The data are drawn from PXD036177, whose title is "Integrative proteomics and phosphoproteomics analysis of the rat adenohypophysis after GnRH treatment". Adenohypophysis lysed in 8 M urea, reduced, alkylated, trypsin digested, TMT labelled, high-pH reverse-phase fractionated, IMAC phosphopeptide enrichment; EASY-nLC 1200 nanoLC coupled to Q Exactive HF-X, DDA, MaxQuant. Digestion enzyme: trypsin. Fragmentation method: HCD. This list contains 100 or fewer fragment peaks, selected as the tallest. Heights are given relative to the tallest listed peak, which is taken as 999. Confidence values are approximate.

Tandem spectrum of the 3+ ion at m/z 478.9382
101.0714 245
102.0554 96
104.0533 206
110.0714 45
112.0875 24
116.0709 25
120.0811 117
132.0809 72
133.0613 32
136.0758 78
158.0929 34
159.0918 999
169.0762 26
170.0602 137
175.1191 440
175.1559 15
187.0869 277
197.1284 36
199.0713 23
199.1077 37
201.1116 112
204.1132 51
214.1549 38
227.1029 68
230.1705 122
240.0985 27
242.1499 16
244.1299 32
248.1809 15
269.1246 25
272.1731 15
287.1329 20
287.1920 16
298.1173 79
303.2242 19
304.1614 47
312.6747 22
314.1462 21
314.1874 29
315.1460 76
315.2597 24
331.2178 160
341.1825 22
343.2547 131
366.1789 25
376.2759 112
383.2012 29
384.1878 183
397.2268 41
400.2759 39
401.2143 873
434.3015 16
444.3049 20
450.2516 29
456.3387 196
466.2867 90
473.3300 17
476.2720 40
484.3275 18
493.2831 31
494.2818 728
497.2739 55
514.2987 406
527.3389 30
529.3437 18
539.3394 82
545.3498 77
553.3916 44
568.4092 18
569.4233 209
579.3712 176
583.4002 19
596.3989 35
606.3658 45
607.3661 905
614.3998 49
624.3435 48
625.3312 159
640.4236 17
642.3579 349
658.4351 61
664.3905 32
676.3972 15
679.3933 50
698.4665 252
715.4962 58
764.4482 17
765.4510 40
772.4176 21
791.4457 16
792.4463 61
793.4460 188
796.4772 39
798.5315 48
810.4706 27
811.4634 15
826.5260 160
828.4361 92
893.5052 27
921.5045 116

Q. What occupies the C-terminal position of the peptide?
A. Arginine, symbol R.

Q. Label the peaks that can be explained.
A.
y1: 175.1191
y2: 304.1614
y3: 401.2143
y3 2+: 201.1116
y4: 514.2987
y5: 642.3579
y6: 828.4361
b1: 331.2178
b2: 494.2818
b3: 607.3661
b4: 793.4460
b5: 921.5045
y1-NH3: 158.0929
y2-NH3: 287.1329
y3-H2O: 383.2012
y3-NH3: 384.1878
y4-NH3: 497.2739
y5-H2O: 624.3435
y5-NH3: 625.3312
y5-H2O 2+: 312.6747
b2-H2O: 476.2720
a1: 303.2242
a2: 466.2867
a3: 579.3712
a4: 765.4510
a5: 893.5052
int(PE-CO): 199.1077
int(QI-CO): 214.1549
int(PE): 227.1029
int(QI): 242.1499
int(WQ): 315.1460
immonium Q: 101.0714
immonium E: 102.0554
immonium R-NH3: 112.0875
immonium Y: 136.0758
immonium W: 159.0918
tag ion: 230.1705

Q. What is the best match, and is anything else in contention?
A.
- [TMT6plex]-TYIWQIPER, probability 99%

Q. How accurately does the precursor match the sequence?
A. m/z calculated: 478.9363. Resulting error: +4.0 ppm.

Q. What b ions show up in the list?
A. b1, b2, b3, b4 and b5.

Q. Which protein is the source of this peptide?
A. Ceruloplasmin (Cp, P13635), residues 850 to 858.

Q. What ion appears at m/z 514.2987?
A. At m/z 514.2987: y4, corresponding to the last 4 residues (IPER), charge 1+.